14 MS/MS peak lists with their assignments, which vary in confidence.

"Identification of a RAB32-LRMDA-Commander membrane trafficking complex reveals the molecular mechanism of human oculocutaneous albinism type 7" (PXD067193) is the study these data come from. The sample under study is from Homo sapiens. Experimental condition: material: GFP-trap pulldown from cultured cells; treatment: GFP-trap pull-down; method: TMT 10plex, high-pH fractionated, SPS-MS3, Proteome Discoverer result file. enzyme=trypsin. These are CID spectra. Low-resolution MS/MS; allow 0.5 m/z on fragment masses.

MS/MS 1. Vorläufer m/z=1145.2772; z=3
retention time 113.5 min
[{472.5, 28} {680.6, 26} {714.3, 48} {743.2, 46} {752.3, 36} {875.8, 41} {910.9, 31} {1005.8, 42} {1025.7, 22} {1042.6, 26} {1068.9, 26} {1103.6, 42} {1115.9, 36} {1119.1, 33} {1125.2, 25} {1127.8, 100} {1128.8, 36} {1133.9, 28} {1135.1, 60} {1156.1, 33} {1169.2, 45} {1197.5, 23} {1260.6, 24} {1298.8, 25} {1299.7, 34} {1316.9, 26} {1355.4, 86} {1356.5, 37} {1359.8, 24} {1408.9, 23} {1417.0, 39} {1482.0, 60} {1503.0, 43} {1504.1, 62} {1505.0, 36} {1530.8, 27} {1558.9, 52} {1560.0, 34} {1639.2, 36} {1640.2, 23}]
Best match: [TMT6plex]-ELPSEQQEQWEAFVSGPLAETN[Deamidated]K[TMT6plex]K[TMT6plex] - fair, 65%
Peak annotations:
* 472.5 = b2
* 680.6 = y8 2+
* 875.8 = y12 2+
* 910.9 = y13 2+
* 1068.9 = y15 2+
* 1197.5 = y17 2+
* 1298.8 = b9
* 1359.8 = y8
* 1417.0 = y9
* 1482.0 = y22 2+
* 1504.1 = y10
* 1505.0 = y10 isotope

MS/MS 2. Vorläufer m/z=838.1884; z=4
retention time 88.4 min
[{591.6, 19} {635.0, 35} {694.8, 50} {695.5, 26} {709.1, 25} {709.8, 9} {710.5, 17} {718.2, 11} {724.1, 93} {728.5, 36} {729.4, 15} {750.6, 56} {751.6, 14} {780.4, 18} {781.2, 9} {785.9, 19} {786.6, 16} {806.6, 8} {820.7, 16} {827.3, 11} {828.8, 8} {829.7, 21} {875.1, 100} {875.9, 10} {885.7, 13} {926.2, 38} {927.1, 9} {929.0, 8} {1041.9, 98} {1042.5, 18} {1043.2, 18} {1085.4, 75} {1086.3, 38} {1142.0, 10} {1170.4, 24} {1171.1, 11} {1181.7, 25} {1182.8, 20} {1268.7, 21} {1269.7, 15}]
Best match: [TMT6plex]-VASGPSPGEGISPQSAQAPQAPGDN[Deamidated]HVVPVLR - speculative, 35%; [TMT6plex]-VASGPSPGEGISPQSAQAPQ[Deamidated]APGDNHVVPVLR - speculative, 5%
The site of the modification is ambiguous.
Peak annotations (top candidate):
* 694.8 = y20 3+
* 710.5 = b6-H2O
* 724.1 = y21 3+
* 728.5 = b6
* 729.4 = b6 isotope
* 750.6 = y14 2+
* 875.1 = y26 3+
* 885.7 = y17 2+
* 926.2 = b18 2+
* 929.0 = y18 2+
* 1041.9 = y20 2+
* 1085.4 = y21 2+
* 1142.0 = y22 2+
* 1170.4 = y23 2+
* 1181.7 = b11
* 1182.8 = b11 isotope
* 1268.7 = b12
* 1269.7 = b12 isotope

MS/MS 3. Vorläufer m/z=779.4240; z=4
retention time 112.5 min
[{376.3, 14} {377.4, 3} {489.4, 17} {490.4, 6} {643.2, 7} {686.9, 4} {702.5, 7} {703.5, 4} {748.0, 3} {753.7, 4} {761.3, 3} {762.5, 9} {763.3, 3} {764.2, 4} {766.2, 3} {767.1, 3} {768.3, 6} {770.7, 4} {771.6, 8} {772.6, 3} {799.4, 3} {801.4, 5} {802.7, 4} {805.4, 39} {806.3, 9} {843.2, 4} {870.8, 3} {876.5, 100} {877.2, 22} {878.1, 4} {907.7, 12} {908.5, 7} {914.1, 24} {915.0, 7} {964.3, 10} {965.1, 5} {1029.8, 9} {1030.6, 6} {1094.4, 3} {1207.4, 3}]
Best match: [TMT6plex]-K[TMT6plex]NPGVGN[Deamidated]GDDEAAELMQQVNVLK[TMT6plex] - fair, 70%; [TMT6plex]-K[TMT6plex]N[Deamidated]PGVGNGDDEAAELMQQVNVLK[TMT6plex] - speculative, 15%
The site of the modification is ambiguous.
Peak annotations (top candidate):
* 376.3 = y1
* 377.4 = y1 isotope
* 489.4 = y2
* 490.4 = y2 isotope
* 702.5 = y4
* 703.5 = y4 isotope
* 770.7 = a3
* 801.4 = y5
* 907.7 = b14 2+
* 964.3 = b15 2+
* 1029.8 = b16 2+

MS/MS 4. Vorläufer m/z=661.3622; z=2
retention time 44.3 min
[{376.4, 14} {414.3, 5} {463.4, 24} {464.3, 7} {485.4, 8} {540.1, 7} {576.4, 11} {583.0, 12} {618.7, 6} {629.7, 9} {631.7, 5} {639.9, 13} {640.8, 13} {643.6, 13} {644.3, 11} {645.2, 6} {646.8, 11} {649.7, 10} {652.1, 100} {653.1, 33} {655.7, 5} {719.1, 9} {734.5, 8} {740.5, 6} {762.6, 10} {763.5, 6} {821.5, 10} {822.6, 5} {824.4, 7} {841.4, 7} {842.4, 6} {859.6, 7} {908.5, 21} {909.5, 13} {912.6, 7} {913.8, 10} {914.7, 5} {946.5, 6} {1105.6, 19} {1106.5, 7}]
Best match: NEGLSSGTLSK[TMT6plex] - firm, 99%
Peak annotations:
* 376.4 = y1
* 414.3 = b4
* 463.4 = y2
* 464.3 = y2 isotope
* 540.1 = y9 2+
* 576.4 = y3
* 652.1 = p-H2O 2+
* 734.5 = y5
* 821.5 = y6
* 822.6 = y6 isotope
* 841.4 = b9-H2O
* 859.6 = b9
* 908.5 = y7
* 909.5 = y7 isotope
* 946.5 = b10

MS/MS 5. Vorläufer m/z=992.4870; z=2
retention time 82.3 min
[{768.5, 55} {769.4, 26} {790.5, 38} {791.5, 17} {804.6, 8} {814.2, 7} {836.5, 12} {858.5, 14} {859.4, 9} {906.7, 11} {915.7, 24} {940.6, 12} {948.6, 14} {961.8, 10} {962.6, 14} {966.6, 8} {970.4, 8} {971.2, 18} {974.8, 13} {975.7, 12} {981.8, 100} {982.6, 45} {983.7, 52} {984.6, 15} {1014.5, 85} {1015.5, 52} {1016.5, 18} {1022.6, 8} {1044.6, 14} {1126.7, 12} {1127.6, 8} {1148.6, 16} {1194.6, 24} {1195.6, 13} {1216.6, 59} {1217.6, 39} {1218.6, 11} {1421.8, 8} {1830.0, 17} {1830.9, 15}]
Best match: [TMT6plex]-FSVSGEGEGDATYGK[TMT6plex] plus a sodium ion in place of a proton (+21.982 Da), site not determined - tentative, 40%
Peak annotations:
* 768.5 = y5
* 769.4 = y5 isotope
* 804.6 = y14 2+
* 858.5 = b6
* 859.4 = b6 isotope
* 940.6 = y7
* 983.7 = p-H2O 2+
* 1044.6 = b8
* 1126.7 = y9
* 1127.6 = y9 isotope
* 1216.6 = b10
* 1217.6 = b10 isotope
* 1421.8 = y12

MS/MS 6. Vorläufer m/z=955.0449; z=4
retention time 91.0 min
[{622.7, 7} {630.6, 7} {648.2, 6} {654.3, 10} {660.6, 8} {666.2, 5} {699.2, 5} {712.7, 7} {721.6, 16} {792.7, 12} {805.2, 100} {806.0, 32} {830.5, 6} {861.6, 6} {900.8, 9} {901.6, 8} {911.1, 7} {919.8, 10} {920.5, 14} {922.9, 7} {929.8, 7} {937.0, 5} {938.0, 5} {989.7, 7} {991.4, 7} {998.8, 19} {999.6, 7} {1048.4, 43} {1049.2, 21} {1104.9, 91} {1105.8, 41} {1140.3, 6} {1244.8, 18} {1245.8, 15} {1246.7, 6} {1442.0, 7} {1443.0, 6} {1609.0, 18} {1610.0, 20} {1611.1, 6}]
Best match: [TMT6plex]-IQK[TMT6plex]PNEVSSPPTTSAVIPPAVPQAQHLVAQPR isolated at M+1 - tentative, 60%
Peak annotations:
* 660.6 = y19 3+
* 721.6 = b9 2+
* 792.7 = y23 3+
* 805.2 = y15 2+
* 861.6 = y16 2+
* 911.1 = y17 2+
* 919.8 = b13 2+
* 998.8 = b15 2+
* 1048.4 = b16 2+
* 1104.9 = b17 2+
* 1244.8 = y11
* 1245.8 = y11 isotope
* 1442.0 = b9
* 1443.0 = b9 isotope
* 1609.0 = y15
* 1610.0 = y15 isotope

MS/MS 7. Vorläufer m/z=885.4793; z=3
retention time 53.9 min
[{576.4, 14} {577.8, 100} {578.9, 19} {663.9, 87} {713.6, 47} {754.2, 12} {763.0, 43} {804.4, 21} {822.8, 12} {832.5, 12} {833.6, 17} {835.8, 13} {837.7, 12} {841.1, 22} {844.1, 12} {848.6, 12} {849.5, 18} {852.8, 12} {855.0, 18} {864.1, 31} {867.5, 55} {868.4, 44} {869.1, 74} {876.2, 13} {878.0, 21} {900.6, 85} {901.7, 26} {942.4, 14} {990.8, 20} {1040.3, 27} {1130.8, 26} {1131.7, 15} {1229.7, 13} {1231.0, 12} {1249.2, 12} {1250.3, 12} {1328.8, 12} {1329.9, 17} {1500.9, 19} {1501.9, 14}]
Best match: [TMT6plex]-K[TMT6plex]GHEEN[Deamidated]GDVVTEPQVAEK[TMT6plex] - good, 90%
Peak annotations:
* 576.4 = y3
* 577.8 = b6 2+
* 663.9 = b8 2+
* 713.6 = b9 2+
* 754.2 = b10-H2O 2+
* 763.0 = b10 2+
* 864.1 = y14-H2O 2+
* 869.1 = b12-H2O 2+
* 878.0 = b12 2+
* 900.6 = y6
* 901.7 = y6 isotope
* 990.8 = b14 2+
* 1040.3 = b15 2+
* 1130.8 = y8
* 1131.7 = y8 isotope
* 1229.7 = y9
* 1328.8 = y10
* 1500.9 = y12
* 1501.9 = y12 isotope

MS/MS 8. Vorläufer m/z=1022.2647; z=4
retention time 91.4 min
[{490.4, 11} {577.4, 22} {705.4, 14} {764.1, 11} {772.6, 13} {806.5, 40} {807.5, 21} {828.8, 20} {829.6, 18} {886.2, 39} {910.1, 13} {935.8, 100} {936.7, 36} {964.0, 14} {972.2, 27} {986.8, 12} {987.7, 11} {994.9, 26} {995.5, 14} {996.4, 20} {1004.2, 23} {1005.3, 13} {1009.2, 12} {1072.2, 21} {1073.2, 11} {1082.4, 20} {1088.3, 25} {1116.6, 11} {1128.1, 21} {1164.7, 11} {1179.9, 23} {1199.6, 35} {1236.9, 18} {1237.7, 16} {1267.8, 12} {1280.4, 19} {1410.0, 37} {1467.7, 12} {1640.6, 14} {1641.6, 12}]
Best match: [TMT6plex]-ISK[TMT6plex]PQELSSDLNVGDTSQNSC[Carbamidomethyl]VDC[Carbamidomethyl]SVTQSNK[TMT6plex] isolated at M+1 - fair, 75%; [TMT6plex]-ISK[TMT6plex]PQELSSDLNVGDTSQN[Deamidated]SC[Carbamidomethyl]VDC[Carbamidomethyl]SVTQSNK[TMT6plex] - speculative, 10%
Peak annotations (top candidate):
* 490.4 = y2
* 577.4 = y3
* 705.4 = y4
* 764.1 = y11 2+
* 772.6 = b10 2+
* 806.5 = y5
* 807.5 = y5 isotope
* 886.2 = b12 2+
* 935.8 = b13 2+
* 972.2 = y15 2+
* 995.5 = b5-NH3
* 1072.2 = b16 2+
* 1179.9 = b18 2+
* 1236.9 = b19 2+
* 1267.8 = y9
* 1280.4 = b20 2+
* 1410.0 = b22 2+
* 1467.7 = b23 2+
* 1640.6 = b26 2+

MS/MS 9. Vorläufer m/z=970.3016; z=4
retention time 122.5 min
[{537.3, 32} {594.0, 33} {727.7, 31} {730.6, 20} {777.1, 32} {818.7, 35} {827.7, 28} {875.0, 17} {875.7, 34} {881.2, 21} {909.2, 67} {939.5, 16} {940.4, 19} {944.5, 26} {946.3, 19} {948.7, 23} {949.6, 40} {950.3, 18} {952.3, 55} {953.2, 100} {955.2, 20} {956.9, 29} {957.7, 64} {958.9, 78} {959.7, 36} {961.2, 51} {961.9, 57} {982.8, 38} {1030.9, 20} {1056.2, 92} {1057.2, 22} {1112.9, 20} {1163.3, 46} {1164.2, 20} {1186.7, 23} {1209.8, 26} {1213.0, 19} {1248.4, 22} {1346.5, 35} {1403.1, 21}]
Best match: [TMT6plex]-K[TMT6plex]GNSLDIPVAVTIFFGANDSALK[TMT6plex]DENPK[TMT6plex] isolated at M+1 - fair, 80%
Peak annotations:
* 537.3 = b6 2+
* 594.0 = b7 2+
* 727.7 = b10 2+
* 730.6 = a3 or y9 2+
* 777.1 = b11 2+
* 827.7 = b12 2+
* 909.2 = y13 2+
* 948.7 = b14-H2O 2+
* 957.7 = b14 2+
* 982.8 = y14 2+
* 1030.9 = b15 2+
* 1056.2 = y15 2+
* 1112.9 = y16 2+
* 1163.3 = y17 2+
* 1186.7 = b7
* 1209.8 = b19 2+
* 1213.0 = y18 2+
* 1248.4 = y19 2+
* 1346.5 = y21 2+
* 1403.1 = y22 2+

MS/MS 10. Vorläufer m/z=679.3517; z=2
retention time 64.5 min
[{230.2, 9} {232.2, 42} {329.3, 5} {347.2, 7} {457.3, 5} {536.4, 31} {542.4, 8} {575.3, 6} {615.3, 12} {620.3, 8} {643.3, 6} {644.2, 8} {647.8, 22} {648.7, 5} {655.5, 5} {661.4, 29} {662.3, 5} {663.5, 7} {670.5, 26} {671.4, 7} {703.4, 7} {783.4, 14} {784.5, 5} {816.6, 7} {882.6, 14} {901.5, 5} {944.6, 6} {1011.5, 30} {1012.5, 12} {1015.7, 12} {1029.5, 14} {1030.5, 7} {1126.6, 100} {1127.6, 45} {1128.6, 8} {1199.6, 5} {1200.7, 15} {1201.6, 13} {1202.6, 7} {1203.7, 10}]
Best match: [TMT6plex]-VQYYVEN[Deamidated]GR - firm, 99%
Peak annotations:
* 232.2 = y2
* 329.3 = b1
* 347.2 = y3
* 457.3 = b2
* 575.3 = y5
* 620.3 = b3
* 670.5 = p-H2O 2+
* 783.4 = b4
* 784.5 = b4 isotope
* 882.6 = b5
* 901.5 = y7
* 1011.5 = b6
* 1029.5 = y8
* 1030.5 = y8 isotope
* 1126.6 = b7
* 1127.6 = b7 isotope

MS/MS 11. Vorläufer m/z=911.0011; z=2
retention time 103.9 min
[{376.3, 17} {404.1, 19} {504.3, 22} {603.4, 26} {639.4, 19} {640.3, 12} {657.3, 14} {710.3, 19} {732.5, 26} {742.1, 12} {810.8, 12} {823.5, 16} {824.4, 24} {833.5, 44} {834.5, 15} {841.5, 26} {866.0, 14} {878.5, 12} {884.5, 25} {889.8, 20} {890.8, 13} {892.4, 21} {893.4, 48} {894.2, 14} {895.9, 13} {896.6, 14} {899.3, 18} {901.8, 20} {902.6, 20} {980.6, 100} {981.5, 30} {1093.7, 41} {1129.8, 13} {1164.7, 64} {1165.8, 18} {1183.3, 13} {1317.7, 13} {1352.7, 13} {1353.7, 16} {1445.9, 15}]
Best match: SINDNIAIFTEVQK[TMT6plex] - firm, 99%
Peak annotations:
* 376.3 = y1
* 504.3 = y2
* 603.4 = y3
* 639.4 = b6-H2O or y9 2+
* 657.3 = b6
* 710.3 = b7-H2O
* 732.5 = y4
* 823.5 = b8-H2O
* 824.4 = b8-NH3
* 833.5 = y5
* 834.5 = y5 isotope
* 841.5 = b8
* 980.6 = y6
* 981.5 = y6 isotope
* 1093.7 = y7
* 1164.7 = y8
* 1165.8 = y8 isotope
* 1317.7 = b12
* 1445.9 = b13

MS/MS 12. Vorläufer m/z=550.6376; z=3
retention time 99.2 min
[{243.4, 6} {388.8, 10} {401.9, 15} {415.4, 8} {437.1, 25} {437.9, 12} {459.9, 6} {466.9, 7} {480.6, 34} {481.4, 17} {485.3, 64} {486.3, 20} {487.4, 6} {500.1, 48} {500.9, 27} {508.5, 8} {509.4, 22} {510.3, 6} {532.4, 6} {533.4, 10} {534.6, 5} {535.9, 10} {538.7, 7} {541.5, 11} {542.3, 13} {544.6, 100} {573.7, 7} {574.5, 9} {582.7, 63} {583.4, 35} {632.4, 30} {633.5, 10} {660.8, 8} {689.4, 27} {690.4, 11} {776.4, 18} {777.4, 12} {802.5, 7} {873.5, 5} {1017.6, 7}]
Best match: [TMT6plex]-NR[Deamidated]MQLSGEGAK[TMT6plex] - tentative, 45%; [TMT6plex]-N[Deamidated]RMQLSGEGAK[TMT6plex] - speculative, 20%; [TMT6plex]-NRMQ[Deamidated]LSGEGAK[TMT6plex] - speculative, 15%
The site of the modification is ambiguous.
Peak annotations (top candidate):
* 480.6 = b6 2+
* 509.4 = b7 2+
* 544.6 = p-H2O 3+
* 573.7 = b8 2+
* 632.4 = b3
* 873.5 = b5
* 1017.6 = b7

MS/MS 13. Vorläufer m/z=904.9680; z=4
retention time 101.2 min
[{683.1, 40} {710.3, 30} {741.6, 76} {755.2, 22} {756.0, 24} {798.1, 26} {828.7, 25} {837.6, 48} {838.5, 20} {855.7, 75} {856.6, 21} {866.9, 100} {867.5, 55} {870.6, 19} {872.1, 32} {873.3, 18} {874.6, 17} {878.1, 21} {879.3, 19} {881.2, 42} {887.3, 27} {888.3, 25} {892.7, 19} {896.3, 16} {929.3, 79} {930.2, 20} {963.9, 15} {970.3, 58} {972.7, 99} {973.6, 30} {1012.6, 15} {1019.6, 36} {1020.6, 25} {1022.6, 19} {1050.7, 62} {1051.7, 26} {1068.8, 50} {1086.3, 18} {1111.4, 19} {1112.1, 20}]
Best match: SHGLESVPVLPGSGEAGVSFDLPAQADTLHSANK[TMT6plex] - good, 90%
Peak annotations:
* 710.3 = b7
* 741.6 = y12 2+
* 798.1 = y13 2+
* 837.6 = b18 2+
* 855.7 = y14 2+
* 866.9 = y24 3+
* 881.2 = b19 2+
* 972.7 = y16 2+
* 1019.6 = b10
* 1020.6 = b10 isotope
* 1050.7 = y18 2+
* 1068.8 = b22 2+
* 1086.3 = y19 2+

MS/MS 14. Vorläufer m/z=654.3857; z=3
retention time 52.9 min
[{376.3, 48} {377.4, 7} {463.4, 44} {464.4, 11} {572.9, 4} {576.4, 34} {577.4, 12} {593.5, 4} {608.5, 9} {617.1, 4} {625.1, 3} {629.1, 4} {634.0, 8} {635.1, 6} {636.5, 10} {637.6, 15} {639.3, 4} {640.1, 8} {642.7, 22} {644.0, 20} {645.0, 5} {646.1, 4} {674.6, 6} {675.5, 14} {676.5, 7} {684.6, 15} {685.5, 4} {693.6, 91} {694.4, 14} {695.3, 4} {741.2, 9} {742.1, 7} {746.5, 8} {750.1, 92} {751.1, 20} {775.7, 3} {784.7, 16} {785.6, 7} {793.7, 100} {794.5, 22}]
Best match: K[TMT6plex]QGGITSDQAAVISK[TMT6plex] - fair, 75%; [TMT6plex]-KQGGITSDQAAVISK[TMT6plex] - speculative, 20%
The site of the modification is ambiguous.
Peak annotations (top candidate):
* 376.3 = y1
* 377.4 = y1 isotope
* 463.4 = y2
* 464.4 = y2 isotope
* 572.9 = b9 2+
* 576.4 = y3
* 577.4 = y3 isotope
* 608.5 = b10 2+
* 625.1 = y10 2+
* 644.0 = b11 2+
* 675.5 = y4
* 676.5 = y4 isotope
* 684.6 = b12-H2O 2+
* 693.6 = b12 2+
* 746.5 = y5
* 750.1 = b13 2+
* 784.7 = b14-H2O 2+
* 793.7 = b14 2+